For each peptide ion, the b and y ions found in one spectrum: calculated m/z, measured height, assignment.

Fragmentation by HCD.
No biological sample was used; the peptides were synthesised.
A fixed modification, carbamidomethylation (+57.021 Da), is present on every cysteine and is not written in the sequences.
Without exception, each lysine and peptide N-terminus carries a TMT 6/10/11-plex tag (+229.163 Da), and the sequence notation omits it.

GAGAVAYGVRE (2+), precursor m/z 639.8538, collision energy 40
148.060 30 "y1+"
287.192 230 "b1+"
304.162 100 "y2+"
358.229 160 "b2+"
403.230 50 "y3+"
415.250 160 "b3+"
460.251 90 "y4+"
461.243 20 "y9++"
486.287 649 "b4+"
566.327 190 "b10++"
585.356 799 "b5+"
623.315 90 "y5+"
656.393 999 "b6+"
694.352 100 "y6+"
793.420 100 "y7+"
819.456 210 "b7+"
864.457 50 "y8+"
876.478 430 "b8+"
921.479 140 "y9+"
975.546 100 "b9+"
992.516 300 "y10+"

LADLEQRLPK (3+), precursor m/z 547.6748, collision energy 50
237.168 40 "y2++"
343.254 220 "b1+"
371.760 10 "y4++"
376.276 310 "y1+"
414.291 150 "b2+"
435.790 40 "y5++"
473.328 579 "y2+"
528.306 70 "b7++"
529.318 999 "b3+"
556.853 30 "y7++"
586.413 50 "y3+"
642.402 200 "b4+"
771.445 140 "b5+"
899.504 50 "b6+"

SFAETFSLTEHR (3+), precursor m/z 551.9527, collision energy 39
156.593 30 "y2++"
175.119 539 "y1+"
312.178 599 "y2+"
317.202 120 "b1+"
441.220 160 "y3+"
464.271 420 "b2+"
535.308 629 "b3+"
542.268 659 "y4+"
655.352 410 "y5+"
664.350 999 "b4+"
742.384 769 "y6+"
765.398 509 "b5+"
889.453 160 "y7+"
912.466 80 "b6+"
999.498 80 "b7+"

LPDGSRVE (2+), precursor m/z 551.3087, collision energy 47
148.060 70 "y1+"
247.129 90 "y2+"
343.254 539 "b1+"
403.230 40 "y3+"
428.248 50 "b6++"
440.307 20 "b2+"
490.262 30 "y4+"
547.283 999 "y5+"
555.334 280 "b3+"
612.355 110 "b4+"
662.310 370 "y6+"
699.387 40 "b5+"
759.363 220 "y7+"

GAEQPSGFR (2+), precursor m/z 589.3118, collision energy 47
175.119 959 "y1+"
287.192 200 "b1+"
322.187 70 "y2+"
358.229 400 "b2+"
379.209 110 "y3+"
466.241 40 "y4+"
487.271 999 "b3+"
563.294 270 "y5+"
615.330 739 "b4+"
691.352 230 "y6+"
799.415 80 "b6+"
856.436 60 "b7+"

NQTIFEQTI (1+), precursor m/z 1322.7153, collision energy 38
344.213 410 "b1+"
472.272 619 "b2+"
573.319 999 "b3+"
686.403 450 "b4+"
833.472 210 "b5+"
962.514 190 "b6+"
1090.573 60 "b7+"

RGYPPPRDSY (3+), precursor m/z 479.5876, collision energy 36
182.081 230 "y1+"
193.639 140 "b1++"
222.150 300 "b2++"
269.113 70 "y2+"
303.682 470 "b3++"
352.208 529 "b4++"
367.677 110 "y6++"
386.271 40 "b1+"
400.734 260 "b5++"
416.203 90 "y7++"
443.293 60 "b2+"
449.261 50 "b6++"
527.311 40 "b7++"
540.241 40 "y4+"
584.825 30 "b8++"
606.356 210 "b3+"
637.294 659 "y5+"
703.409 40 "b4+"
734.347 999 "y6+"
831.400 500 "y7+"
994.463 100 "y8+"
1051.484 70 "y9+"

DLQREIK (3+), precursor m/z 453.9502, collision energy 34
245.184 40 "y2++"
345.197 599 "b1+"
371.724 350 "b4++"
376.276 829 "y1+"
387.755 60 "y4++"
436.245 250 "b5++"
451.785 70 "y5++"
458.281 430 "b2+"
489.360 450 "y2+"
492.787 100 "b6++"
508.327 999 "y6++"
586.340 220 "b3+"
618.402 360 "y3+"

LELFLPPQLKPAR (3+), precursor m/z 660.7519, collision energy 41
175.119 130 "y1+"
343.209 120 "y3+"
343.254 130 "b1+"
407.279 20 "y5++"
472.297 450 "b2+"
519.835 200 "y7++"
568.361 539 "y8++"
585.381 739 "b3+"
624.903 40 "y9++"
698.437 10 "y10++"
700.467 70 "y4+"
732.449 999 "b4+"
754.979 20 "y11++"
813.551 80 "y5+"
819.523 30 "b10++"
845.533 470 "b5+"
941.609 70 "y6+"
942.586 20 "b6+"
1038.662 509 "y7+"
1135.715 839 "y8+"
1248.799 100 "y9+"
1395.867 60 "y10+"
1508.951 30 "y11+"